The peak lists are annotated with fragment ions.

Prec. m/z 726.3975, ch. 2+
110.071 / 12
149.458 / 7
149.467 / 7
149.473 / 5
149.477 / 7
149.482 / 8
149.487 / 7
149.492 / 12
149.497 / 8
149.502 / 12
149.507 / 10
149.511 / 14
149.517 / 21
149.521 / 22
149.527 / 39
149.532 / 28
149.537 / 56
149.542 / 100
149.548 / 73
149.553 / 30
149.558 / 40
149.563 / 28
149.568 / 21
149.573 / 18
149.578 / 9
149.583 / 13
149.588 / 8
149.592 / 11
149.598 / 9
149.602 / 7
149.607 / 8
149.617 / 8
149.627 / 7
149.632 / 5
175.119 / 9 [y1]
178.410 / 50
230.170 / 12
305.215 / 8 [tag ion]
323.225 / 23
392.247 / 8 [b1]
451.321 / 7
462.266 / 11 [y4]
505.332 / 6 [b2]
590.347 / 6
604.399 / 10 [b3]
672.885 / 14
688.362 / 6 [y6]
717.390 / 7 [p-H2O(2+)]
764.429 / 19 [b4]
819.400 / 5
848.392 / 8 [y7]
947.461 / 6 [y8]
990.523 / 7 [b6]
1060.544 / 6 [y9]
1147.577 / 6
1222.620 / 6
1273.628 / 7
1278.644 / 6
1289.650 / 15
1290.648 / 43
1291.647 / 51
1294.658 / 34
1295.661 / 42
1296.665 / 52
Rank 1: (+304.21)-SLVC(+57.02)PETVSR - likely, 80%
Precursor neutral mass: 1450.780 Da

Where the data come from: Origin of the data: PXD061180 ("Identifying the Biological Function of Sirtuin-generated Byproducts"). Organism of origin: Homo sapiens. Conditions of this sample: strain: HCT116; material: cell lysate; extract: soluble fraction after 48-58 °C heat gradient; multiplexed treatments: water control, O-acetyl-ADP-ribose, ADP-ribose, nicotinamide, NAD, AMP (1 mM each). Enzyme used for proteolysis: trypsin. Instrument used: Orbitrap Fusion Lumos. Fragmentation used: HCD.